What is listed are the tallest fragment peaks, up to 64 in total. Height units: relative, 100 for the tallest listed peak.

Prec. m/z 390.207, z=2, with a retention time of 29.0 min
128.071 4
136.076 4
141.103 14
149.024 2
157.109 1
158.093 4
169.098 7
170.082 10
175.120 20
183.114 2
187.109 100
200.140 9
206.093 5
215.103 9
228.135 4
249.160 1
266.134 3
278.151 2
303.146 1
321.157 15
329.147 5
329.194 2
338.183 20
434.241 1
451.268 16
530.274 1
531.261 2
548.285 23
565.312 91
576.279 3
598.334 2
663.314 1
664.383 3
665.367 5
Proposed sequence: N(deam)VNIYR
Est. probability: 99%
Other candidates: none found
Molecular formula: C34H54N10O11; Theoretical neutral mass: 778.3974 Da; Share of listed intensity explained: 83%; Observed mass: 778.399 Da; Residues the ladder does not order: none
Fragment matches: 136.08 -> Imm-Y, 157.11 -> y1-H2O, 158.09 -> y1-NH3, 175.12 -> y1, 187.11 -> a2, 200.14 -> int NI-CO, 215.10 -> b2, 228.14 -> int NI, 321.16 -> y2-NH3, 329.15 -> b3, 338.18 -> y2, 434.24 -> y3-NH3, 451.27 -> y3, 548.29 -> y4-NH3, 565.31 -> y4, 664.38 -> y5

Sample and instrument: The sample originates from Homo sapiens. The experiment used HCD for fragmentation.